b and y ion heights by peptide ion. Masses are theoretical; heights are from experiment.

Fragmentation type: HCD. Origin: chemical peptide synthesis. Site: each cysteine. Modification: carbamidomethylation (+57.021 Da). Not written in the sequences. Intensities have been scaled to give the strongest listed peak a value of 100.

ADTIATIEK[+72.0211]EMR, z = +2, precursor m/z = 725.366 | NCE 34
175.119	23	y1
187.071	10	b2
288.119	32	b3
306.159	9	y2
401.203	16	b4
435.202	5	y3
472.240	3	b5
635.318	13	y4
764.361	30	y5
877.445	28	y6
978.492	73	y7
1049.530	100	y8
1162.614	14	y9
1263.661	3	y10

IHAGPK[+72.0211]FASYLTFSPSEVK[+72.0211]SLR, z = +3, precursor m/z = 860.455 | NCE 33
175.119	10	y1
251.150	11	b2
288.203	12	y2
322.187	6	b3
338.692	1	b6^2
375.235	6	y3
379.209	2	b4
412.227	3	b7^2
447.745	4	b8^2
491.261	3	b9^2
494.277	24	y8^2
537.793	6	y9^2
572.793	3	b10^2
575.351	10	y4
629.335	2	b11^2
674.420	12	y5
676.378	8	b6
679.859	3	b12^2
753.393	1	b13^2
803.462	7	y6
823.446	9	b7
890.494	19	y7
894.483	13	b8
981.515	13	b9
987.547	100	y8
1052.552	3	y17^2
1074.579	56	y9
1144.579	17	b10
1146.581	4	b20^2
1221.647	29	y10
1257.663	11	b11
1322.695	29	y11
1358.710	4	b12
1435.779	6	y12
1505.779	3	b13
1592.811	3	b14

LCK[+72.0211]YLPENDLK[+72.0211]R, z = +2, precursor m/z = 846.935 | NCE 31
175.119	26	y1
375.235	4	y2
472.246	2	y7^2
488.319	13	y3
528.788	1	y8^2
603.346	2	y4
610.320	5	y9^2
659.821	1	b10^2
717.389	12	y5
846.432	7	y6
943.484	100	y7
1056.568	35	y8
1219.632	22	y9
1419.748	4	y10

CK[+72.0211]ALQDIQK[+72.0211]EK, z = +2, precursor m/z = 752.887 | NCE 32
147.113	99	y1
276.155	41	y2
451.226	3	b7^2
476.271	71	y3
604.330	58	y4
679.835	61	b10^2
717.414	37	y5
832.441	41	y6
901.445	8	b7
960.500	36	y7
1073.584	69	y8
1144.621	100	y9
1344.737	2	y10
1358.662	2	b10

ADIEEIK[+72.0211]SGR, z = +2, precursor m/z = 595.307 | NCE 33
175.119	12	y1
187.071	12	b2
232.140	8	y2
300.155	12	b3
316.690	2	y5^2
319.172	31	y3
429.198	6	b4
519.289	51	y4
558.241	7	b5
632.373	50	y5
761.415	79	y6
890.458	100	y7
1003.542	15	y8
1118.569	4	y9